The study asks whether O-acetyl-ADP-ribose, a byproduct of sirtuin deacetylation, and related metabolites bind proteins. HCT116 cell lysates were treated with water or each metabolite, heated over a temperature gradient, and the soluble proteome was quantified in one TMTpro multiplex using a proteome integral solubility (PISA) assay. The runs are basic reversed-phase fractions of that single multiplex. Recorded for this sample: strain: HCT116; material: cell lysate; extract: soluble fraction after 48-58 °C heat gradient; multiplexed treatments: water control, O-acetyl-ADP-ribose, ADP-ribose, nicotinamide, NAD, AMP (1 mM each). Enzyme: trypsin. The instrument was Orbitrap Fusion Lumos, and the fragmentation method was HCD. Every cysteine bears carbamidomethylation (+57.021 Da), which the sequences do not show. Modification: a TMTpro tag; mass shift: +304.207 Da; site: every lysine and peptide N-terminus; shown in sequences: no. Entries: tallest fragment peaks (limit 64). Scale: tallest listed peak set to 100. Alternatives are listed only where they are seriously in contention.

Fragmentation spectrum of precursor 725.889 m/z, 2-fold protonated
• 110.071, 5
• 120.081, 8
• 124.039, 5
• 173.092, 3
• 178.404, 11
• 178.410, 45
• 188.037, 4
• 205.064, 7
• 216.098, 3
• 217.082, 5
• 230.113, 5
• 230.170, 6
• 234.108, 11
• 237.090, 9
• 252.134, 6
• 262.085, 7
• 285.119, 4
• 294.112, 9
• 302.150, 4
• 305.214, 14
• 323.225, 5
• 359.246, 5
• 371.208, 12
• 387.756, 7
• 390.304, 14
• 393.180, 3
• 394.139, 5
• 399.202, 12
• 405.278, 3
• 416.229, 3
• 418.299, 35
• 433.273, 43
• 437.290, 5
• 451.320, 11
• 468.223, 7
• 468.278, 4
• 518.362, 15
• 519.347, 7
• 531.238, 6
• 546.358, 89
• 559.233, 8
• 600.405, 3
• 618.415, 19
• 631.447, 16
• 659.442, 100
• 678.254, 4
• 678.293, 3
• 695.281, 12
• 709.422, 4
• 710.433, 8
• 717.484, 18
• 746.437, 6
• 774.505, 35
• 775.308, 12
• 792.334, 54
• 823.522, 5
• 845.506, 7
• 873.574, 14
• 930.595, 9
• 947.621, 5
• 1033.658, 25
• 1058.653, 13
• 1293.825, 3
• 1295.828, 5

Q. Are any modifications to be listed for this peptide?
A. No modifications to list.

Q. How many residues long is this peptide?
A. It has 10 residues.

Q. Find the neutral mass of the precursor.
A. Neutral mass = 2 × (m/z − 1.00728) = 1449.763 Da.

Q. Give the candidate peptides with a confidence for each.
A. QIIPPGFCTN
Probability correct: 99%

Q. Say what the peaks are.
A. imm(F) 120.08, y2-H2O 216.10, y2-NH3 217.08, y2 234.11, internal PPG 252.13, internal CT 262.09, internal PGF 302.15, cleaved tag 305.21, y3 394.14, internal PPGF 399.20, a1 405.28, b1 433.27, a2 518.36, b2 546.36, internal PPGFC 559.23, a3 631.45, b3 659.44, y6-NH3 678.25, y6 695.28, y7-NH3 775.31, y7 792.33

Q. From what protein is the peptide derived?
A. Histone acetyltransferase type B catalytic subunit (HAT1, O14929), residues 113 to 122.

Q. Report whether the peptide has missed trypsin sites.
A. It has none.

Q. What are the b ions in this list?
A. b1, b2 and b3.

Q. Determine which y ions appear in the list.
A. y2, y3, y6 and y7.